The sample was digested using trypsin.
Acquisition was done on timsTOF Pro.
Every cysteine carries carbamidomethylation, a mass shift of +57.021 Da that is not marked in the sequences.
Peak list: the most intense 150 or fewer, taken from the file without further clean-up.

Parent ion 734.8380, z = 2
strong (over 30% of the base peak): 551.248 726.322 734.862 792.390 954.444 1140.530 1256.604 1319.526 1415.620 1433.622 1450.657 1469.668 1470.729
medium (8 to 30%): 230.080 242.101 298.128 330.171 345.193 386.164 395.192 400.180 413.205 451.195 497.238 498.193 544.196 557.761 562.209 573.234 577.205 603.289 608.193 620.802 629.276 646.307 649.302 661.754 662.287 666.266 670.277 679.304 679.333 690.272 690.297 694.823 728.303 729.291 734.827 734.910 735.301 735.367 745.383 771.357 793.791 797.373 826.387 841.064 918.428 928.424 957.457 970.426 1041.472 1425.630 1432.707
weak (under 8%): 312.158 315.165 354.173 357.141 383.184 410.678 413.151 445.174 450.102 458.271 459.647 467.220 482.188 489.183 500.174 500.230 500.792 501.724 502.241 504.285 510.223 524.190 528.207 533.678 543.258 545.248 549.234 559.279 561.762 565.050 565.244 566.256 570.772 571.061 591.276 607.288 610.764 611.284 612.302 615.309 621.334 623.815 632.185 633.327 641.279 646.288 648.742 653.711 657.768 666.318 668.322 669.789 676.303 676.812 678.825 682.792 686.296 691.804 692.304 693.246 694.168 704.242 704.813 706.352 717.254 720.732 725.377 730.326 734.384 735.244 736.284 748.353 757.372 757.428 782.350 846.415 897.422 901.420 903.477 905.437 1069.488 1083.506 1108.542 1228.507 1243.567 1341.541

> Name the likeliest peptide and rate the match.
1. DNVGQYLQEM(+15.99)QK [99%]

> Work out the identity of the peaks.
y4 = 551.248 | y5 = 679.304 | y6 = 792.390 | y8 = 1083.506 | y9 = 1140.530 | y9^2 = 570.772 | b4 = 386.164 | b8 = 918.428 | y5-64 = 615.309 | y9-18^2 = 561.762 | y11-18^2 = 668.322 | precursor-17^2 = 726.322

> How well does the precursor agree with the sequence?
The error is -3.4 ppm, given a calculated m/z of 734.8405.

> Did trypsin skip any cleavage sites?
No missed sites.

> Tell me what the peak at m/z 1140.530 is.
mz=1140.530; ion=y9; description=the last 9 residues (GQYLQEMQK), charge 1+